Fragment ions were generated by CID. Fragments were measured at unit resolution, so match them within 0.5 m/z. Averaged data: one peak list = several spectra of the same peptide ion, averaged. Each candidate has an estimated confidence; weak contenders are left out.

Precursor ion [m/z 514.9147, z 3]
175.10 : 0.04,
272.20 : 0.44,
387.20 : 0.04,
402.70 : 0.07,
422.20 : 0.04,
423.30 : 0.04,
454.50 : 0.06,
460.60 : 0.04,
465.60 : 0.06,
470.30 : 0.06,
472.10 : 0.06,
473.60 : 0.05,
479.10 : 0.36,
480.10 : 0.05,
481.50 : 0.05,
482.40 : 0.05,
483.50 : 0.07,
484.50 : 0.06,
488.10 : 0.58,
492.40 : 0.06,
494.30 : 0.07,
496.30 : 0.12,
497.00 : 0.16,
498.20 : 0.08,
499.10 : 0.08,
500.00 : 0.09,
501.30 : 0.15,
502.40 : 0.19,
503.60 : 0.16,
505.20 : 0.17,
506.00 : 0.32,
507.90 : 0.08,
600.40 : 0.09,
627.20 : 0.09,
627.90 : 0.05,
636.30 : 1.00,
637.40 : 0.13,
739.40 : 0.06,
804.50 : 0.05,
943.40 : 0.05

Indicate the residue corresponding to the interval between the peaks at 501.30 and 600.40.
A residue mass of 99.07, that of valine (V), matches the observed gap of 99.10.

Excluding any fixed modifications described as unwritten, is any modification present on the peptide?
None to report.

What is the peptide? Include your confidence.
SSEHQGIGFVNDPR, 0.99

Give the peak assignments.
{"272.20": "y(2)", "387.20": "y(3)", "402.70": "y(7)^2+", "488.10": "y(9)^2+", "501.30": "y(4)", "600.40": "y(5)", "627.20": "b(12)-H2O^2+", "636.30": "b(12)^2+", "739.40": "b(7)", "804.50": "y(7)", "943.40": "b(9)"}

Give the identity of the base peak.
The peak at m/z 636.30 is assigned to b(12)^2+, which represents the first 12 residues (SSEHQGIGFVND), charge 2+.

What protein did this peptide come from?
ATP-dependent helicase upf1 (upf1, Q09820), residues 772 to 785.

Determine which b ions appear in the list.
b7, b9 and b12.